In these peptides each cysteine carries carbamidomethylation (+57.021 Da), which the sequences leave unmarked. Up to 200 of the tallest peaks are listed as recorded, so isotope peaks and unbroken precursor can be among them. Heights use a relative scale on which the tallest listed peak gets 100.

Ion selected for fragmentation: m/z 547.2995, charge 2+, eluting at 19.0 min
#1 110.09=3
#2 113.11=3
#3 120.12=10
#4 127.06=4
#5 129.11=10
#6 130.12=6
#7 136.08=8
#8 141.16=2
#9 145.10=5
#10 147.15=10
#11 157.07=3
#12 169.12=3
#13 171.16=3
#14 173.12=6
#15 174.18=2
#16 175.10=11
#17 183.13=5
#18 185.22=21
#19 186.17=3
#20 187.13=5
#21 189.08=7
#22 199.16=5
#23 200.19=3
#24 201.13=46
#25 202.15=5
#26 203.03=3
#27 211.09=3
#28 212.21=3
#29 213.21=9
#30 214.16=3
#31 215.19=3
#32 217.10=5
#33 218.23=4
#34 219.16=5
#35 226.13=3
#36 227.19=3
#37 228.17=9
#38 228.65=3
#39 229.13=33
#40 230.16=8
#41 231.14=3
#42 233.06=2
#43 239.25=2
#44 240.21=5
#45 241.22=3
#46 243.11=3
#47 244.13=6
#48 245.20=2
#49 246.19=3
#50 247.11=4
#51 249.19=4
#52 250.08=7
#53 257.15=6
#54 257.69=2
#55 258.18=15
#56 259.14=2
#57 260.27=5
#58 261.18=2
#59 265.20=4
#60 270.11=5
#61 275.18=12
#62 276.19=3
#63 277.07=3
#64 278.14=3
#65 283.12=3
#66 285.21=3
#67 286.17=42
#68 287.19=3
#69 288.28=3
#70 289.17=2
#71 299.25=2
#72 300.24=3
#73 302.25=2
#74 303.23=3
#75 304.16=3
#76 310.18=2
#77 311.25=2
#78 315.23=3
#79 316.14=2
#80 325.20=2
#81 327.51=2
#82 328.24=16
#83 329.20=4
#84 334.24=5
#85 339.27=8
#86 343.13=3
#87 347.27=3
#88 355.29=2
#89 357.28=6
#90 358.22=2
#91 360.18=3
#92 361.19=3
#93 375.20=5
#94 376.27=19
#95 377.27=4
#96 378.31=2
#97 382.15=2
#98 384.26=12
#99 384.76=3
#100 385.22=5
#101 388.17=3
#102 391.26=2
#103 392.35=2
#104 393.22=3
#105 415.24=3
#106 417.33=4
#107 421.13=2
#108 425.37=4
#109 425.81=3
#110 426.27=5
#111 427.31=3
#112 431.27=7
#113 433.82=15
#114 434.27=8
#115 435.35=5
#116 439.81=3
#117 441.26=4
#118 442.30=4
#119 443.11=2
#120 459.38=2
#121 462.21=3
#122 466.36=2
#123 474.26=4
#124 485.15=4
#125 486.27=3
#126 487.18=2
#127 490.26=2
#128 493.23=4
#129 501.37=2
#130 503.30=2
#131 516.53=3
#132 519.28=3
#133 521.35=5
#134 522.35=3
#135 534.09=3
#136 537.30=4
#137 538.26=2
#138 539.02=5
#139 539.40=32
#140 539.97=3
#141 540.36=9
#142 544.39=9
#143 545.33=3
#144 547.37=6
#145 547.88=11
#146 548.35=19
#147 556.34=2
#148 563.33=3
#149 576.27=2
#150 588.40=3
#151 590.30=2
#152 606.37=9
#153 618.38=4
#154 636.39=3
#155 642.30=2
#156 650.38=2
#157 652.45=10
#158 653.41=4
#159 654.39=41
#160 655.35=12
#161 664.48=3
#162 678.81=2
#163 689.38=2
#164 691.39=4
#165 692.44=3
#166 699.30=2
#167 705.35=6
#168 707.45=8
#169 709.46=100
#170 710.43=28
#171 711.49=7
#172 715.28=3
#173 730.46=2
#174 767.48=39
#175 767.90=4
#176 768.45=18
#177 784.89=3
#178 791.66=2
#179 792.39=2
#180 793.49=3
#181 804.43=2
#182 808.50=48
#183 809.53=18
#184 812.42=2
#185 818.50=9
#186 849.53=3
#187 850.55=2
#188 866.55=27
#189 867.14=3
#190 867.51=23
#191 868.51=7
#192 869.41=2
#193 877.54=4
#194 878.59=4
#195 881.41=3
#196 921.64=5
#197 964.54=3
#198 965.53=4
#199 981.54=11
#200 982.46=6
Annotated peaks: 147.15 y_1 +K, 275.18 y_2 +Q, 376.27 y_3 +T, 539.40 y_4 +Y, 652.45 y_5 +I, 709.46 y_6 +G, 808.50 y_7 +V, 173.12 b_2 +GD, 286.17 b_3 +I, 129.11 y_1-H2O, 537.30 b_6-H2O, 145.10 a_2, 357.28 a_4, 258.18 a_3 or y_2-NH3, 136.08 imm. Y, 377.27 y_3 M+1, 653.41 y_5 M+1, 710.43 y_6 M+1, 809.53 y_7 M+1
Candidate sequences:
#1 GDIVGIYTQK - firm
Monoisotopic mass: 1092.5815 Da
Error: +2.7 ppm
Matched intensity: 28%
Bond coverage: 8 of 9
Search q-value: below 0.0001

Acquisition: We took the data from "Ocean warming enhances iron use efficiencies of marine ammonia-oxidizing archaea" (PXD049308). The sample originates from Nitrosopumilus maritimus SCM1. Sample details: strain: SCM1; material: whole cells; medium: trace metal clean medium with 1 mM ammonia. The digesting enzyme was trypsin. Source instrument: Orbitrap Fusion. Low-resolution MS/MS; allow 0.5 m/z on fragment masses.